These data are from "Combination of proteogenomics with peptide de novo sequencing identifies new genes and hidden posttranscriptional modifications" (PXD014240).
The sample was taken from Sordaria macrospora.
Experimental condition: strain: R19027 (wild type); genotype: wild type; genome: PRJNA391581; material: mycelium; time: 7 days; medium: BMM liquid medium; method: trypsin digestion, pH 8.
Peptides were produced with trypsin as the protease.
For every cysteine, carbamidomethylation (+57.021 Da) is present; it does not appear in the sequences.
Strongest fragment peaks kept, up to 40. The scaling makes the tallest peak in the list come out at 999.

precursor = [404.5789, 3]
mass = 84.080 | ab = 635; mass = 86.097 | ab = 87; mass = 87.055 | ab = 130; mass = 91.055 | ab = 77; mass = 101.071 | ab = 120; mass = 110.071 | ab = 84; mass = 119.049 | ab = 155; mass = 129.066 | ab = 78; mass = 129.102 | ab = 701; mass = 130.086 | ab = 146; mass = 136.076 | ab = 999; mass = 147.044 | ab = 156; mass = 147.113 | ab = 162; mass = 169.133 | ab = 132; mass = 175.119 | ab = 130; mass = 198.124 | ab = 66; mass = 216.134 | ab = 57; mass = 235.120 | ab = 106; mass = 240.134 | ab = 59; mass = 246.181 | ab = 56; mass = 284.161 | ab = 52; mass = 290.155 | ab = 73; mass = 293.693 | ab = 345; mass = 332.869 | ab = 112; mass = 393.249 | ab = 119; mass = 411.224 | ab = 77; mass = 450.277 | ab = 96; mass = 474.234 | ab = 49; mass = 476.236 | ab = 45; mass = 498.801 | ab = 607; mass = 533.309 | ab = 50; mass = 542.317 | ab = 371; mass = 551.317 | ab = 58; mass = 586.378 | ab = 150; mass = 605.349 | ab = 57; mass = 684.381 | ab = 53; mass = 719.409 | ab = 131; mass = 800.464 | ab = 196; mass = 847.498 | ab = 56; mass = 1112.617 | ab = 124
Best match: KSPVVDGVVRR, almost certain
Intensity explained: 40%
Bond coverage: 5 of 10
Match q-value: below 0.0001
Species: Sordaria macrospora
Precursor neutral mass: 1210.715 Da
Marked peaks:
175.119 y1
586.378 y5
293.693 y5²⁺
450.277 y8²⁺
498.801 y9²⁺
332.869 y9³⁺
542.317 y10²⁺
216.134 b2
684.381 y6-NH3
533.309 y10-H2O²⁺
198.124 b2-H2O
284.161 int SPV
411.224 int PVVD
84.080 imm K-NH3
Probable second peptide in the scan: YGANPHQKPAAAYVK (4+, m/z 404.46): y1 147.113, y2 246.181, y5 551.317, y7 719.409, y8 847.498, y10 1112.617